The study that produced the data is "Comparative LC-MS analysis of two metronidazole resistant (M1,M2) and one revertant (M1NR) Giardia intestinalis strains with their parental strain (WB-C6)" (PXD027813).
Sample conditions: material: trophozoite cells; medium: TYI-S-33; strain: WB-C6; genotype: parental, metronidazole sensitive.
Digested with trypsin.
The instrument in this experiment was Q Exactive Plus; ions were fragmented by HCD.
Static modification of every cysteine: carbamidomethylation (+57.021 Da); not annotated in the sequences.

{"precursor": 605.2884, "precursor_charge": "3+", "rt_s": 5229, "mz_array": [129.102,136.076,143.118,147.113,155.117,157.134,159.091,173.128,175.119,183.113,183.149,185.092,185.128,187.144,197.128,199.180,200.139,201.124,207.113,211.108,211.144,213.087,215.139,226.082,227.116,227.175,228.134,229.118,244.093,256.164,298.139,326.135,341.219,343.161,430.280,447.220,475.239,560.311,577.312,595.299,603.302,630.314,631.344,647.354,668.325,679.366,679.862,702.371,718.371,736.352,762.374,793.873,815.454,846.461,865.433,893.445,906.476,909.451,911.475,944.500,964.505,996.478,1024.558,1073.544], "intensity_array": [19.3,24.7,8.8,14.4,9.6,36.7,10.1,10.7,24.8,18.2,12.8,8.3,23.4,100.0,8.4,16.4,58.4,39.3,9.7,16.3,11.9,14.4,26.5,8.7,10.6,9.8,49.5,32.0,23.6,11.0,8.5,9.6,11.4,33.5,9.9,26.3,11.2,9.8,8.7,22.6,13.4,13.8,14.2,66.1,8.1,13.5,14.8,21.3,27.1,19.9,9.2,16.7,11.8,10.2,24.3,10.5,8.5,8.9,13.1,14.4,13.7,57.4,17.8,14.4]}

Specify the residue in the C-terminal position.
Arginine, R.

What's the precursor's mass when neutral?
1812.843 Da, i.e. (m/z − 1.00728) × 3.

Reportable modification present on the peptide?
Negative.

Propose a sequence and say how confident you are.
NLDPDWEEIVQHYR
Certainty: 0.99

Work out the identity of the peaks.
* 200.139 = a2
* 228.134 = b2
* 343.161 = b3
* 175.119 = y1
* 136.076 = Imm-Y
* 702.371 = y5
* 736.352 = y11++
* 793.873 = y12++
* 211.108 = b2-NH3
* 944.500 = y7
* 1073.544 = y8
* 630.314 = y9++
* 603.302 = y4
* 815.454 = y6
* 341.219 = internal IVQ
* 475.239 = y3
* 159.091 = Imm-W
* 326.135 = b3-NH3

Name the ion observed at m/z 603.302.
m/z 603.302, ion y4, the last 4 residues (QHYR), charge 1+.